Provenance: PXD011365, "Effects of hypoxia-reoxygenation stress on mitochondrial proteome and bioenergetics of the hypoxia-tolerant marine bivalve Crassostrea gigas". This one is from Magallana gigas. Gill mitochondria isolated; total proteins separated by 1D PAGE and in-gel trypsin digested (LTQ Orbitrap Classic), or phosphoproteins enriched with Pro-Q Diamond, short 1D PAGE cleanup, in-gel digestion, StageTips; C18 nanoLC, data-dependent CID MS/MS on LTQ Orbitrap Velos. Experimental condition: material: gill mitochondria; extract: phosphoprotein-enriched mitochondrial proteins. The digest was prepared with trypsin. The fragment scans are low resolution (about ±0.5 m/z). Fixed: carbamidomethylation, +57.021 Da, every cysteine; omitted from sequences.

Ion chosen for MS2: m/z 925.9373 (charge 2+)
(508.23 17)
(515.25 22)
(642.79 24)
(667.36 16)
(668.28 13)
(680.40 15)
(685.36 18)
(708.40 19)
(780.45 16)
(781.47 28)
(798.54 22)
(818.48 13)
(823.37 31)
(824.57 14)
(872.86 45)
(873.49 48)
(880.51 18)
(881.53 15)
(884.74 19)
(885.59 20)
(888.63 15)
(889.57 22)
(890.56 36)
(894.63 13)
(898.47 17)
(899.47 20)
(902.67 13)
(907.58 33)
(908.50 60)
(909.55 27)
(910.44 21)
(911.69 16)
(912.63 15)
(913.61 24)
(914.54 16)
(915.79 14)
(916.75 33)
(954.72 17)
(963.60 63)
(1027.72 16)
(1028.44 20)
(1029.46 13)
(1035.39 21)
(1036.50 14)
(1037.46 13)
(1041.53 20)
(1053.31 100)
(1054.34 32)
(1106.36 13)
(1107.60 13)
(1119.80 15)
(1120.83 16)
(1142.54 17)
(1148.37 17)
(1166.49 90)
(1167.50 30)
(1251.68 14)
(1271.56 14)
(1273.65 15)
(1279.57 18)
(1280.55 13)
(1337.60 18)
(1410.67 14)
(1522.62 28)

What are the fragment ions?
508.23 (y4) | 708.40 (y6 +EA) | 823.37 (y7 +D) | 1053.31 (y9 +ET) | 1166.49 (y10 +L) | 1279.57 (y11 +L) | 1522.62 (y13 +DQ) | 818.48 (y14^2+ +I) | 685.36 (b6) | 798.54 (b7 +L) | 1028.44 (b9 +ET) | 1035.39 (y9-H2O) | 667.36 (b6-H2O) | 780.45 (b7-H2O) | 781.47 (b7-NH3) | 916.75 (p-H2O^2+) | 824.57 (y7 13C) | 1029.46 (b9 13C) | 1036.50 (y9-H2O 13C) | 1054.34 (y9 13C) | 1167.50 (y10 13C) | 1280.55 (y11 13C)

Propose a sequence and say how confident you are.
NTIDQLLETDEATMEK
Posterior probability: 99%
Not ruled out: none in contention

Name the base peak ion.
The ion y9 accounts for m/z 1053.31: the last 9 residues (ETDEATMEK), charge 1+.